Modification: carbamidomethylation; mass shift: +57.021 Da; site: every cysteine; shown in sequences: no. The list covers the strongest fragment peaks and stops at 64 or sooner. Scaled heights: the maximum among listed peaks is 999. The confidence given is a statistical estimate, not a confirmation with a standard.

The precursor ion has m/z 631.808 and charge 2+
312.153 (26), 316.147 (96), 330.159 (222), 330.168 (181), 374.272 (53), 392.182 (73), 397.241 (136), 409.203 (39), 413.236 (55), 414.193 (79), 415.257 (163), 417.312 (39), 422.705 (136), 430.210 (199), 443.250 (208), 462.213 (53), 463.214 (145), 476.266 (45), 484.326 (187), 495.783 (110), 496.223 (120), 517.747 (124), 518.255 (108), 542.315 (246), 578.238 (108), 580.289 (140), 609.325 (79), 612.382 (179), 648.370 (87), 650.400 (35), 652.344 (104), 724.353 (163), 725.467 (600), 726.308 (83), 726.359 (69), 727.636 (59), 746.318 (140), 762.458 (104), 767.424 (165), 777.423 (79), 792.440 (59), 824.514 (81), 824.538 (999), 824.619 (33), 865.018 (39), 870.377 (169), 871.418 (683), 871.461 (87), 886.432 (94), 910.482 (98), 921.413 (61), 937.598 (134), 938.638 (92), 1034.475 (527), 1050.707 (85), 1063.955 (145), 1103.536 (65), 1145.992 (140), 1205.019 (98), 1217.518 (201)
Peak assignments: y3+ +FDK at 409.203 | y5+ +LS at 609.325 | y6+ +D at 724.353 | y7+ +F at 871.418 | y8+ +Y at 1034.475 | y8++ at 517.747 | b3+ +DLY at 392.182
Candidates:
1. DLYFDLSFDK | 90%
PTMs: none
Bond coverage: 5 of 9
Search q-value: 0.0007
Precursor neutral mass: 1261.601 Da
Stretches of unproven order: D1-L2, L6-S7, F8-K10

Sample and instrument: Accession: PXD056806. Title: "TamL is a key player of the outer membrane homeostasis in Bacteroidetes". The specimen is from Flavobacterium johnsoniae. Recorded for this sample: medium: CYE medium. The protein sample was treated with trypsin for digestion. Measurements were performed with timsTOF Pro as the instrument.